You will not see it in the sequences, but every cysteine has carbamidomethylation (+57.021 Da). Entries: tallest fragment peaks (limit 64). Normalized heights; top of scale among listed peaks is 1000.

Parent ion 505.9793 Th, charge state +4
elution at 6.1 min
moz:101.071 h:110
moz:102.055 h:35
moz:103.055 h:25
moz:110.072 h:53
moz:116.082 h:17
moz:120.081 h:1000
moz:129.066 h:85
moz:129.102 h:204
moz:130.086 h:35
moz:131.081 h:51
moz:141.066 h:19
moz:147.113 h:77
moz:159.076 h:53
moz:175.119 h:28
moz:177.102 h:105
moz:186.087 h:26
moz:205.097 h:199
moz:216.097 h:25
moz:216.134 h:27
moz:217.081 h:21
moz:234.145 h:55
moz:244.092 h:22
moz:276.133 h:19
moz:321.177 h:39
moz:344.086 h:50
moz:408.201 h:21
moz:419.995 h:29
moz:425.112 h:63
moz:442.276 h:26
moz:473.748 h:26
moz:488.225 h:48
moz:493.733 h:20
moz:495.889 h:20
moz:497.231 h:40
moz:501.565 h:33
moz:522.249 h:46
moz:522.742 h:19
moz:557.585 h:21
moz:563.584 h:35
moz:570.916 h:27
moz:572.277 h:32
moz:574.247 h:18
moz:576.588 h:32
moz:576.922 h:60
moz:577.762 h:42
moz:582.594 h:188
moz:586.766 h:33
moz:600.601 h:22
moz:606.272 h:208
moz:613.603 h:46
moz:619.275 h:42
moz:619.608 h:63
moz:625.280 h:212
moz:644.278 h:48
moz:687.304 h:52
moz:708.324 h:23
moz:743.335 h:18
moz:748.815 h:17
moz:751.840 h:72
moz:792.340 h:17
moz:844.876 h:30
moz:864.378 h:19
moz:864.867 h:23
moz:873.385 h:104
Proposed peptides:
#1 FGAGGESKDEGGNKDNHSSK: 99%
Molecular formula: C81H125N27O34
Calculated monoisotopic mass: 2019.8882 Da
Precursor error: -0.1 ppm
Stretches of unproven order: G5-E6, G12-N13, N16-H17
Peak labels:
moz:101.071 h:110 assignment:GA-28 internal
moz:102.055 h:35 assignment:imm E
moz:103.055 h:25 assignment:n/a
moz:110.072 h:53 assignment:imm H
moz:116.082 h:17 assignment:n/a
moz:120.081 h:1000 assignment:imm F
moz:129.066 h:85 assignment:GA internal
moz:129.102 h:204 assignment:y1-18
moz:130.086 h:35 assignment:y1-17
moz:131.081 h:51 assignment:n/a
moz:141.066 h:19 assignment:n/a
moz:147.113 h:77 assignment:y1
moz:159.076 h:53 assignment:n/a
moz:175.119 h:28 assignment:n/a
moz:177.102 h:105 assignment:a2
moz:186.087 h:26 assignment:GAG internal
moz:205.097 h:199 assignment:b2
moz:216.097 h:25 assignment:n/a
moz:216.134 h:27 assignment:y2-18
moz:217.081 h:21 assignment:ES internal
moz:234.145 h:55 assignment:y2
moz:244.092 h:22 assignment:GGE internal
moz:276.133 h:19 assignment:b3
moz:321.177 h:39 assignment:y3
moz:344.086 h:50 assignment:n/a
moz:408.201 h:21 assignment:y7(2+)
moz:419.995 h:29 assignment:n/a
moz:425.112 h:63 assignment:n/a
moz:442.276 h:26 assignment:n/a
moz:473.748 h:26 assignment:n/a
moz:488.225 h:48 assignment:n/a
moz:493.733 h:20 assignment:y9(2+)
moz:495.889 h:20 assignment:n/a
moz:497.231 h:40 assignment:n/a
moz:501.565 h:33 assignment:y14(3+)
moz:522.249 h:46 assignment:y10(2+)
moz:522.742 h:19 assignment:n/a
moz:557.585 h:21 assignment:n/a
moz:563.584 h:35 assignment:y16(3+)
moz:570.916 h:27 assignment:n/a
moz:572.277 h:32 assignment:y5
moz:574.247 h:18 assignment:n/a
moz:576.588 h:32 assignment:n/a
moz:576.922 h:60 assignment:n/a
moz:577.762 h:42 assignment:y11-18(2+)
moz:582.594 h:188 assignment:y17(3+)
moz:586.766 h:33 assignment:y11(2+)
moz:600.601 h:22 assignment:n/a
moz:606.272 h:208 assignment:y18(3+)
moz:613.603 h:46 assignment:n/a
moz:619.275 h:42 assignment:n/a
moz:619.608 h:63 assignment:n/a
moz:625.280 h:212 assignment:y19(3+)
moz:644.278 h:48 assignment:y12(2+)
moz:687.304 h:52 assignment:y6
moz:708.324 h:23 assignment:y13(2+)
moz:743.335 h:18 assignment:y14-17(2+)
moz:748.815 h:17 assignment:n/a
moz:751.840 h:72 assignment:y14(2+)
moz:792.340 h:17 assignment:n/a
moz:844.876 h:30 assignment:y16(2+)
moz:864.378 h:19 assignment:y17-18(2+)
moz:864.867 h:23 assignment:y17-17(2+)
moz:873.385 h:104 assignment:y17(2+)

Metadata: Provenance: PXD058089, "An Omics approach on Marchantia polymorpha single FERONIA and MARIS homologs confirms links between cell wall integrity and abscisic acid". The analysed material came from Marchantia polymorpha. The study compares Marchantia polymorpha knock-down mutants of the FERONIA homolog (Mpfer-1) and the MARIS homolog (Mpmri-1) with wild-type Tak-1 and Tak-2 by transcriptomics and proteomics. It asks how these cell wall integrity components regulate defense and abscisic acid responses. Experimental condition: run type: fraction series; material: thallus with rhizoids; pooled conditions: Tak-1, Tak-2, Mpfer-1, Mpmri-1; extract: strong cation exchange fractionation; fraction: SCX fraction 8. The digestion used trypsin. The peptide ions were fragmented by HCD; the mass spectrometer was Q Exactive Plus.